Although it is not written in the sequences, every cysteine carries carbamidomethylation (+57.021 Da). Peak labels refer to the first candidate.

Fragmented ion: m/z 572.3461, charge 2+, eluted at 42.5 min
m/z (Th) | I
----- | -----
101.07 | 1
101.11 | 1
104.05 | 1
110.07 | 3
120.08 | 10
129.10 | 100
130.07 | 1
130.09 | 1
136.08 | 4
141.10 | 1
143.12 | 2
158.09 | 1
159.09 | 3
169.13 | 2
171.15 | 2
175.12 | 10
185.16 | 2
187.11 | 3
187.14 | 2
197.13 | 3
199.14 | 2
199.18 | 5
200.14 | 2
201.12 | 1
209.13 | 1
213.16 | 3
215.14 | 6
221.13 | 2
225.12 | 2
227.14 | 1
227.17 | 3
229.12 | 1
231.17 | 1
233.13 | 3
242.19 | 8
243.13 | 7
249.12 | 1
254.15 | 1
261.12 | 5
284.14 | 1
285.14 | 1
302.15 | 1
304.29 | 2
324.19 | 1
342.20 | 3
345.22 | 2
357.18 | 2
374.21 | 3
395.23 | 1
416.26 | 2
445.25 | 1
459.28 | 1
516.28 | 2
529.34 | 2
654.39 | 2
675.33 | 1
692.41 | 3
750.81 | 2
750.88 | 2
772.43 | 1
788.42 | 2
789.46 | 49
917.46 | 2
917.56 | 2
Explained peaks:
imm K	101.11
imm Y	136.08
y1-NH3	158.09
y1	175.12
a2	199.14
b2-H2O	209.13
b2	227.14
y3	345.22
internal PYL	374.21
y7++	395.23
y4	416.26
internal PYLA	445.25
y8++	459.28
internal PYLAA	516.28
y5	529.34
y6	692.41
y7-NH3	772.43
y7	789.46
y8	917.56
Suggested sequence: [Acetyl]-ALKPYLAAVR
Match probability: 99%
Modified residues: acetylation on the N-terminus
From protein: Uncharacterized protein (BOX15_Mlig016816g1, A0A267H4M9)
Residues: 1-10
Organism: Macrostomum lignano
Neutral mass: 1142.678 Da

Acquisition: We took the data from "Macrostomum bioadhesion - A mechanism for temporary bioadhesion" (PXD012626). Origin (species): Macrostomum lignano. The sample: strain: DV1. Protease: trypsin. The mass spectrometer used was Q Exactive, with HCD as the fragmentation method.